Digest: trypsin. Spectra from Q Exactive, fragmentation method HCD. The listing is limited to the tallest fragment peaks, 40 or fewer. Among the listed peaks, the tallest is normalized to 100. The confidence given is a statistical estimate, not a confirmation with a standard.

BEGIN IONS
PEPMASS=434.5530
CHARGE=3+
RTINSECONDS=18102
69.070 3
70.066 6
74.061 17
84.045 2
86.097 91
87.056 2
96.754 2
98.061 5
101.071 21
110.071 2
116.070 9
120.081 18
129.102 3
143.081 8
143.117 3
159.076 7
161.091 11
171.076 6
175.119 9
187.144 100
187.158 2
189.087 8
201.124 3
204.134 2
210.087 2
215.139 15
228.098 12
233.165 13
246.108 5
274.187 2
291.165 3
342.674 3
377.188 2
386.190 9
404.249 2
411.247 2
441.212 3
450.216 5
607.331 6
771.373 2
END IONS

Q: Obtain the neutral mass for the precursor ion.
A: The m/z less the proton mass (1.00728), all multiplied by 3, is 1300.637 Da.

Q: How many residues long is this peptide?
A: It contains 13 residues.

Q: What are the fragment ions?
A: a(1) at 74.06; imm. E-H2O at 84.05; imm. L/I at 86.10; imm. H at 110.07; int(TG) at 159.08; int(ST-CO) at 161.09; int(ST-H2O) at 171.08; y(1) at 175.12; a(2) at 187.14; int(ST) at 189.09; int(LS) at 201.12; b(2) at 215.14; int(STG-H2O) at 228.10; int(STG) at 246.11; y(2) at 274.19; y(6)²⁺ at 342.67; y(7)-H2O²⁺ at 377.19; y(7)²⁺ at 386.19; y(3) at 411.25; y(9)-H2O²⁺ at 441.21; y(9)²⁺ at 450.22; y(7) at 771.37

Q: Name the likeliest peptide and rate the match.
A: TLSTGASGSEHVR
Estimated confidence: almost certain

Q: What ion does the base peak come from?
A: That's a(2) at m/z 187.144, in other words the first 2 residues (TL), charge 1+, minus CO.